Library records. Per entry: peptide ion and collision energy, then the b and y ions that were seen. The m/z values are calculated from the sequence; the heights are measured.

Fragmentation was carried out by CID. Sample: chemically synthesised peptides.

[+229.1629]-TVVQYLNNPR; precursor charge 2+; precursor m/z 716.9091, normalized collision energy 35
- [272.17,24] (y2)
- [331.22,55] (b1)
- [386.21,20] (y3)
- [430.29,79] (b2)
- [500.26,21] (y4)
- [502.27,3] (y8++)
- [529.35,71] (b3)
- [613.34,36] (y5)
- [657.41,71] (b4)
- [776.40,53] (y6)
- [820.48,47] (b5)
- [904.46,74] (y7)
- [933.56,39] (b6)
- [1003.53,100] (y8)
- [1047.60,40] (b7)
- [1102.60,64] (y9)
- [1161.65,63] (b8)
- [1258.70,14] (b9)

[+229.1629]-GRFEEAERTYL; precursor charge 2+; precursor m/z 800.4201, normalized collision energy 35
- [287.19,3] (b1)
- [424.73,6] (b5++)
- [443.29,19] (b2)
- [524.77,23] (b7++)
- [552.31,74] (y4)
- [590.36,16] (b3)
- [602.82,77] (b8++)
- [653.34,23] (b9++)
- [657.33,10] (y10++)
- [681.36,10] (y5)
- [719.40,77] (b4)
- [734.87,77] (b10++)
- [752.39,100] (y6)
- [848.45,84] (b5)
- [881.44,68] (y7)
- [919.48,13] (b6)
- [1010.48,10] (y8)
- [1048.53,87] (b7)
- [1157.55,45] (y9)

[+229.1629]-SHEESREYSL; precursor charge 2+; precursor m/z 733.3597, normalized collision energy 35
- [317.20,18] (b1)
- [454.26,21] (b2)
- [478.24,28] (b6++)
- [542.76,49] (b7++)
- [575.26,8] (y9++)
- [583.30,46] (b3)
- [624.30,44] (b8++)
- [667.34,54] (y5)
- [712.35,100] (b4)
- [754.37,100] (y6)
- [799.38,5] (b5)
- [883.42,49] (y7)
- [1012.46,18] (y8)
- [1149.52,26] (y9)

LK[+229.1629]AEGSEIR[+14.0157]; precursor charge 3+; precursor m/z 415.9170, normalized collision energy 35
- [189.13,8] (y1)
- [236.18,6] (b2++)
- [259.65,1] (y4++)
- [271.70,12] (b3++)
- [288.16,1] (y5++)
- [302.22,19] (y2)
- [336.22,52] (b4++)
- [352.68,5] (y6++)
- [364.73,13] (b5++)
- [388.20,64] (y7++)
- [408.24,8] (b6++)
- [431.26,11] (y3)
- [471.35,84] (b2)
- [472.77,40] (b7++)
- [518.29,14] (y4)
- [529.31,2] (b8++)
- [542.39,19] (b3)
- [566.83,13] (y8++)
- [575.31,100] (y5)
- [671.43,4] (b4)
- [704.36,7] (y6)
- [775.39,6] (y7)

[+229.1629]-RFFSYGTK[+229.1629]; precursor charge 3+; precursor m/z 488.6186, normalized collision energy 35
- [188.64,3] (y1++)
- [193.64,8] (b1++)
- [239.17,3] (y2++)
- [267.17,6] (b2++)
- [267.68,1] (y3++)
- [340.71,12] (b3++)
- [349.21,6] (y4++)
- [376.28,51] (y1)
- [384.22,24] (b4++)
- [386.27,4] (b1)
- [465.76,21] (b5++)
- [477.32,42] (y2)
- [494.27,11] (b6++)
- [533.34,6] (b2)
- [534.34,100] (y3)
- [539.79,1] (y7++)
- [544.79,13] (b7++)
- [680.41,5] (b3)
- [697.41,26] (y4)
- [767.44,6] (b4)
- [784.44,9] (y5)
- [930.50,3] (b5)
- [931.51,5] (y6)
- [987.52,2] (b6)
- [1078.58,2] (y7)
- [1088.57,2] (b7)

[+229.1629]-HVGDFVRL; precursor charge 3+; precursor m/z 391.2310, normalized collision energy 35
- [184.12,4] (b1++)
- [233.65,12] (b2++)
- [262.16,29] (b3++)
- [267.67,6] (y4++)
- [288.20,7] (y2)
- [319.68,49] (b4++)
- [325.19,2] (y5++)
- [353.70,71] (y6++)
- [367.23,100] (b1)
- [387.27,2] (y3)
- [403.23,9] (y7++)
- [442.75,1] (b6++)
- [466.30,6] (b2)
- [520.80,2] (b7++)
- [523.32,3] (b3)
- [534.34,33] (y4)
- [638.35,7] (b4)
- [649.37,30] (y5)
- [706.39,41] (y6)
- [805.46,1] (y7)